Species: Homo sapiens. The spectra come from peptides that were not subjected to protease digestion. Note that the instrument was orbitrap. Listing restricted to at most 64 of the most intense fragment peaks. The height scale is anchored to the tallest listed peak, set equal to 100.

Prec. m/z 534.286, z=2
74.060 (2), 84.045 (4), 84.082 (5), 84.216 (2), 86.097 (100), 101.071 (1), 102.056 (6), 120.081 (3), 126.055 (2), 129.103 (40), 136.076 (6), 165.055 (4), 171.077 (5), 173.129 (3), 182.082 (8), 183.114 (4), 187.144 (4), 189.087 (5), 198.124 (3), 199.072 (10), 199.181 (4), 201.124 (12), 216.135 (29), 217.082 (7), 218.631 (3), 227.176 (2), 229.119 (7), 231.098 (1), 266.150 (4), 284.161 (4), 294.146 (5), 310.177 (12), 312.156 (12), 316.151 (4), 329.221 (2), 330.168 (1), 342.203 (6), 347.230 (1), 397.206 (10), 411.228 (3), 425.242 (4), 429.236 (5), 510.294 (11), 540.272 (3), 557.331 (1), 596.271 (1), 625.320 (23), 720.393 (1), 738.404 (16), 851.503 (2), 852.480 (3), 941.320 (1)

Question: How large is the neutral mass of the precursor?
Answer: 1066.557 Da = 2 × (m/z − 1.00728).

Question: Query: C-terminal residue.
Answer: Y = tyrosine.

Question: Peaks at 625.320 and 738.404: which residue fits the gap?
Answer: It works out to 113.084, which fits leucine or isoleucine (L/I) (residue mass 113.084).

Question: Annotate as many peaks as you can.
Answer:
  182.082 y1 +Y
  310.177 y2 +K
  397.206 y3 +S
  510.294 y4 +L
  625.320 y5 +D
  738.404 y6 +L
  217.082 b2 +ES
  330.168 b3 +I
  720.393 y6-H2O
  199.072 b2-H2O
  312.156 b3-H2O
  425.242 b4-H2O
  540.272 b5-H2O
  102.056 a1
  189.087 a2
  173.129 int. SI-CO
  183.114 int. SI-H2O
  198.124 int. SK-H2O
  199.181 int. IL-CO
  201.124 int. SI
  216.135 int. SK
  227.176 int. IL
  229.119 int. LD
  316.151 int. DLS
  329.221 int. LSK
  342.203 int. ILD
  429.236 int. SILD
  84.045 immonium E-H2O
  84.082 immonium K-NH3
  86.097 immonium L/I
  136.076 immonium Y

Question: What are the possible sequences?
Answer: ESILDLSKY 0.99

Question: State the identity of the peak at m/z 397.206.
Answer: The ion at m/z 397.206 is y3, corresponding to the last 3 residues (SKY), charge 1+.

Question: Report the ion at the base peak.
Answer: Assignment for m/z 86.097: immonium L/I, i.e. the immonium ion of leucine or isoleucine.

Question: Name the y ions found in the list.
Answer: y1, y2, y3, y4, y5 and y6.

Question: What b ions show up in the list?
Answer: b2 and b3.